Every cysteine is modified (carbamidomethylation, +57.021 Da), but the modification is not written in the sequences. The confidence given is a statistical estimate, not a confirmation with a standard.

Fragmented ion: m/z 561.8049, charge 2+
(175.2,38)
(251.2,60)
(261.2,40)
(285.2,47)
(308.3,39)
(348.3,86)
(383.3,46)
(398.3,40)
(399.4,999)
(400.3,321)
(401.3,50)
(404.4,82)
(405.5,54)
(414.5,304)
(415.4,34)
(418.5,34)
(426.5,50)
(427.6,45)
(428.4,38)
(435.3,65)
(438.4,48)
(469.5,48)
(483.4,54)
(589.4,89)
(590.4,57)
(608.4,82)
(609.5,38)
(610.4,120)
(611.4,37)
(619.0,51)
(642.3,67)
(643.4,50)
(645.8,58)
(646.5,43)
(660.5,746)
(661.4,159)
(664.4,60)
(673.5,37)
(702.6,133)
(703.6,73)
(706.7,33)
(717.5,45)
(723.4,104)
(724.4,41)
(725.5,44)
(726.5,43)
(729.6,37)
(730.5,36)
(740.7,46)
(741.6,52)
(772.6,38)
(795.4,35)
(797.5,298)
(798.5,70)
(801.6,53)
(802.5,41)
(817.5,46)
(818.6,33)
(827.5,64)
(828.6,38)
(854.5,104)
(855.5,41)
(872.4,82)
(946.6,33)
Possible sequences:
* DPLHFLPQR (confidence 98%)
Modified residues: none
Precursor mass error: -2.6 ppm
Bonds covered: 5 of 8
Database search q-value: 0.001
Source protein: Enterochelin esterase (B9G79_10780, A0A1Z3N965)
Position in protein: 264-272
Organism: Bdellovibrio bacteriovorus
Precursor neutral mass: 1121.595 Da
Peak annotations: [(175.2, "y1"), (285.2, "y2-18"), (308.3, "b3-18"), (383.3, "y3-17"), (399.4, "y6(2+)"), (400.3, "y3"), (401.3, "y3 isotope"), (435.3, "a4"), (610.4, "b5"), (611.4, "b5 isotope"), (660.5, "y5"), (661.4, "y5 isotope"), (723.4, "b6"), (724.4, "b6 isotope"), (797.5, "y6"), (798.5, "y6 isotope")]

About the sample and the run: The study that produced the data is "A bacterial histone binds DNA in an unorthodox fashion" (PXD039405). Sample details: organism: Bdellovibrio bacteriovorus; material: cells; extract: sucrose gradient top fraction (soluble cytosolic proteins); method: LTQ Orbitrap Velos, CID, 120 min stepped gradient. The proteins underwent trypsin digestion. Fragmentation | CID. Low-resolution MS/MS; allow 0.5 m/z on fragment masses.